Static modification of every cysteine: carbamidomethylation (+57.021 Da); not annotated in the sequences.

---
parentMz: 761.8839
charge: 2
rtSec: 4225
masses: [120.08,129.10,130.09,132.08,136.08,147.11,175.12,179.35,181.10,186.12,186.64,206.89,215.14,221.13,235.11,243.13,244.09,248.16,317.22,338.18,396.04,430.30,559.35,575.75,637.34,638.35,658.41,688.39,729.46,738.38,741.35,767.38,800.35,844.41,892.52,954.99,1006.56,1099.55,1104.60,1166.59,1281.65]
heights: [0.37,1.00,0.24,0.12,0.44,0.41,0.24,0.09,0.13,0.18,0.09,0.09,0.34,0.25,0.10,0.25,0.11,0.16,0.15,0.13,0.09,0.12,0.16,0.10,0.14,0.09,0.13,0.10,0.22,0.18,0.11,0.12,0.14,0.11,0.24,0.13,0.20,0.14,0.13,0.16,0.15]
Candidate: LENCNYAVELGLK (0.99)
Formula: C66H107N17O22S
Share of listed intensity explained: 52%
Backbone bonds with an ion: 10 of 12
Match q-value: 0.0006
Observed mass: 1521.753 Da
Residues the ladder does not order: L1-E2, G11-L12
Matched peaks: 129.10 = y1-H2O, 130.09 = y1-NH3, 136.08 = immonium Y, 147.11 = y1, 215.14 = a2, 243.13 = b2, 317.22 = y3, 430.30 = y4, 559.35 = y5, 658.41 = y6, 729.46 = y7, 892.52 = y8, 1006.56 = y9, 1166.59 = y10

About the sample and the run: The digest was prepared with trypsin. The instrument used was Q Exactive HF.